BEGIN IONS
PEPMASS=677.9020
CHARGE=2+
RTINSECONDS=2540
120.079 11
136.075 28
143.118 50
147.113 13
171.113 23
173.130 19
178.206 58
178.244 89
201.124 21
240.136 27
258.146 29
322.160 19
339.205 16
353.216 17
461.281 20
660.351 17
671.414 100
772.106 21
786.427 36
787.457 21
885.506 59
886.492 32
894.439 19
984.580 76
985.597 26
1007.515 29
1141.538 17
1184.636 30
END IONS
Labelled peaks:
ion	m/z
y1	147.113
y4	461.281
y6	671.414
y7	786.427
y8	885.506
y9	984.580
b2	171.113
b3	258.146
b3-H2O	240.136
b4-H2O	353.216
a2	143.118
internal SI-CO	173.130
internal SI	201.124
internal PIQ	339.205
Candidate: AVSIVVDPIQSVK
Estimated probability: 0.99
Next best: n/a
PTMs: none | Elemental formula: C61H107N15O19 | Theoretical neutral mass: 1353.7868 Da | Mass error: +2.0 ppm | Intensity explained: 55% | Backbone bonds with an ion: 8 of 12 | Protein match: Uncharacterized protein (I4F81_009833, A0ACC3CBG8) | Order not fixed by the main ion series: A1-V2, P8-I9, Q10-V12

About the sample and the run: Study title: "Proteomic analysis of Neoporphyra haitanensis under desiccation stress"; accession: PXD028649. The sample is from Pyropia haitanensis. The sample: material: thalli; treatment: hydrated (control). Digested with trypsin. Instrument used: Orbitrap Fusion Lumos. Fragmentation used: HCD.